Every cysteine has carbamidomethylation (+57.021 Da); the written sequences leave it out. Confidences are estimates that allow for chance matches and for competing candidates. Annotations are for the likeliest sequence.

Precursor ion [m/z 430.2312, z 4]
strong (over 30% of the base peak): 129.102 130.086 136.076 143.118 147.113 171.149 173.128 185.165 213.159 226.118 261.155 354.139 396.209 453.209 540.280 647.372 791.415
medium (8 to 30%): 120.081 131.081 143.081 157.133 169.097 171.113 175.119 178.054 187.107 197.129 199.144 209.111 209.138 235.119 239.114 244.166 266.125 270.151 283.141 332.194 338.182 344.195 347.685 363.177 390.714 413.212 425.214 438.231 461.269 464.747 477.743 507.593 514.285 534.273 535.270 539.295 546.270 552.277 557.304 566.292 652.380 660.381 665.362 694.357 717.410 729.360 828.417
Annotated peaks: 147.113 [y1+]; 261.155 [y2+]; 131.081 [y2++]; 332.194 [y3+]; 557.304 [y5+]; 694.357 [y6+]; 347.685 [y6++]; 791.415 [y7+]; 396.209 [y7++]; 477.743 [y8++]; 540.280 [y14+++]; 199.144 [b2+]; 552.277 [b5+]; 129.102 [y1-H2O+]; 130.086 [y1-NH3+]; 171.149 [a2+]; 283.141 [PAN internal]; 338.182 [THV internal]; 354.139 [DTH internal]; 363.177 [PHQ internal]; 453.209 [VDTH internal]; 136.076 [imm(Y)]
Rank 1: VVDTHVIYPHQPANK - 0.99
Elemental formula: C78H120N22O22
Calculated mass: 1716.8948 Da
Precursor mass error: +0.5 ppm
Share of listed intensity explained: 45%
Bonds covered: 10 of 14
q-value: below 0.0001
Source protein: Transcriptional accessory protein (RAM_07875, A0A9R0U717)
Neutral mass: 1716.896 Da
Residues the ladder does not order: D3-H5, V6-I7, Q11-P12

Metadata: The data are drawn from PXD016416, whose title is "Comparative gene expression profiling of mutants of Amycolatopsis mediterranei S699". In terms of species, the sample is from Amycolatopsis mediterranei S699. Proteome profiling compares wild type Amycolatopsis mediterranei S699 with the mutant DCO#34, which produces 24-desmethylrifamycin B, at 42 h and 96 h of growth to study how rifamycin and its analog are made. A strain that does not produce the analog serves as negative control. Protein digestion was performed with trypsin. The instrument was Q Exactive.